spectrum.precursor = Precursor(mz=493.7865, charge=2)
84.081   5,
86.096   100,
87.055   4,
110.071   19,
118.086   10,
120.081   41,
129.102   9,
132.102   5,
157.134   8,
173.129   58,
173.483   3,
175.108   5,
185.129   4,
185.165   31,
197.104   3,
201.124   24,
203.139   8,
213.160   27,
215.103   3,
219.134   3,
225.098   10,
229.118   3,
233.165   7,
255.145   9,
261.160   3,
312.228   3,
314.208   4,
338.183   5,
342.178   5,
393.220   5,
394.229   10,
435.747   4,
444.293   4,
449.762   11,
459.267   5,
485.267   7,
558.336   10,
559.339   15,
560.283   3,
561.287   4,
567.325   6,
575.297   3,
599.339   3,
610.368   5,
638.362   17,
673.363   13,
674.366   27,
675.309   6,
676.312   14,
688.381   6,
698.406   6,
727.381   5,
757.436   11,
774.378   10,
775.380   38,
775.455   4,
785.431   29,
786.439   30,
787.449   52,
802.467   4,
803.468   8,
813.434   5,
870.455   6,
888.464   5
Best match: SLLDNGLRV 99%
Mods: none
Molecular formula: C42H75N13O14
Explained intensity: 29%
Cleavages seen: 5 of 8
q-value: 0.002
Taxon: Homo sapiens
Observed mass: 985.558 Da
Peaks accounted for: 86.096 = imm. L/I | 87.055 = imm. N | 118.086 = y1 | 173.129 = a2 | 201.124 = b2 | 314.208 = b3 | 444.293 = y4 | 485.267 = parent-NH3++ | 558.336 = y5 | 673.363 = y6
Apparently also in the isolation window: VLVDAFSHV [z=2] - 213.160 = b2 | 255.145 = y2 | 312.228 = b3 | 342.178 = y3 | 560.283 = y5 | 675.309 = y6 | 774.378 = y7

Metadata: Sample source (organism): Homo sapiens. The sample: run type: fraction series; strain: SK-N-MC expressing HLA-A*02:01; material: cells; health: Ewing sarcoma; treatment: interferon gamma; dose: 100 IU/mL; time: 24 h; extract: HLA class I peptides (bb7.2 immunoprecipitation); fraction: 3. The peptides went into the measurement without being digested by a protease. Measured on Orbitrap Fusion (HCD).